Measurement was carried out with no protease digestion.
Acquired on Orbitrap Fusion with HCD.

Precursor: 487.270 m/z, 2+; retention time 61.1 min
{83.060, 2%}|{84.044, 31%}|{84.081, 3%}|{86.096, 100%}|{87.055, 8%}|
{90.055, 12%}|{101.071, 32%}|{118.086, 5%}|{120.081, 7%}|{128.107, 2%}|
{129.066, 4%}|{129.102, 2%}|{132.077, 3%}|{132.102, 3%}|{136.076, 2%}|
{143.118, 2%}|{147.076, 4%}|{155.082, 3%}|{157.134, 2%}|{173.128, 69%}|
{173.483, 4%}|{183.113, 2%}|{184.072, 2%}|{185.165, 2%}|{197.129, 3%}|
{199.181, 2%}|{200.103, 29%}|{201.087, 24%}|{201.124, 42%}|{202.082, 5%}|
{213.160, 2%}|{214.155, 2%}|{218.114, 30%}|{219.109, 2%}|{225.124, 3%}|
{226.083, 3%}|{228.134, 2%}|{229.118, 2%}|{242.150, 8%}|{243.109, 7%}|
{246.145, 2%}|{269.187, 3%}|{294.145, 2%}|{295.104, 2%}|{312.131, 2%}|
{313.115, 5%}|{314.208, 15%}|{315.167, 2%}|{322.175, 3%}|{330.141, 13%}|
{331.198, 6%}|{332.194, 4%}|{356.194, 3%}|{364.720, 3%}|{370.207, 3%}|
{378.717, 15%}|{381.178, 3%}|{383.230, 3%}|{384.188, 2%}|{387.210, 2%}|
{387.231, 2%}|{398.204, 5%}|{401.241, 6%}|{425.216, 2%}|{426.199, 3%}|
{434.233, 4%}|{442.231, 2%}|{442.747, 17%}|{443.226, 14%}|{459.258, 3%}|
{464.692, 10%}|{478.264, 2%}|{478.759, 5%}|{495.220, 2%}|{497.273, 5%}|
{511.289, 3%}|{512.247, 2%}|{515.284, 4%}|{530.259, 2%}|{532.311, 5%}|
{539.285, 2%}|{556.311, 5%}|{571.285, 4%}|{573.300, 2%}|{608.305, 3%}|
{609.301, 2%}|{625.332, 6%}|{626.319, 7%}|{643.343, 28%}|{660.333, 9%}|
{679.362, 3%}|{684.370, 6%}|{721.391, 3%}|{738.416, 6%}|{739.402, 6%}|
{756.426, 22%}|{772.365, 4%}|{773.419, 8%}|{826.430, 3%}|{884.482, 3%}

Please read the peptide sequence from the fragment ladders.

For the precursor at m/z 487.270 in charge state 2+, the neutral mass is 972.525 Da.

Take water plus a proton (19.018) as the start and read the y series from the C-terminus:
y1 90.055: +71.037 = A
y2 218.114: +128.059 = Q
y3 331.198: +113.084 = L/I
y4 459.258: +128.060 = Q
y5 573.300: +114.042 = N
y6 660.333: +87.033 = S
y7 773.419: +113.086 = L/I
MH+ exceeds the last y ion by 200.11, corresponding to perhaps L/I + S, or T + V (order unknown)

From a start of one proton (1.007), the b ions read from the N-terminal end:
b2 201.124: +200.117 = perhaps L/I + S, or T + V (order unknown)
b3 314.208: +113.084 = L/I
b4 401.241: +87.033 = S
b5 515.284: +114.043 = N
b6 643.343: +128.059 = Q
b7 756.426: +113.083 = L/I
b8 884.482: +128.056 = Q
Difference between MH+ less water and the last b ion: 71.04 = A

The steps fix [gap 200.117]LSNQLQA, where a mass stands for residues that they leave open. Read L as L or I.

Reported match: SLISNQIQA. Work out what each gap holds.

200.117 Da is SL, whose residues add up to 200.116.
Calculated mass 972.524 Da; observed 972.525 Da.

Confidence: 0.99
Ions assigned: imm L/I 86.096, a2 173.128, b2 201.124, imm Q 101.071, imm Q-NH3 84.044, y2 218.114, y2-H2O 200.103, b6 643.343, y2-NH3 201.087, b7 756.426, b3 314.208, internal ISNQ 443.226, internal SNQ 330.141, y1 90.055, y6 660.333, imm N 87.055, internal QI 242.150, y7 773.419, b6-NH3 626.319, internal NQ 243.109, b7-NH3 739.402, y3 331.198, b4 401.241, b6-H2O 625.332, b7-H2O 738.416, internal SN 202.082, parent-NH3^2+ 478.759, b5-H2O 497.273, b5 515.284, b8 884.482, b4-H2O 383.230, internal QIQ 370.207, internal NQI 356.194, y4 459.258, y5 573.300, parent-H2O^2+ 478.264, b2-H2O 183.113, internal QI-CO 214.155, y4-NH3 442.231, internal ISN 315.167, internal SNQ-H2O 312.131, internal SN-H2O 184.072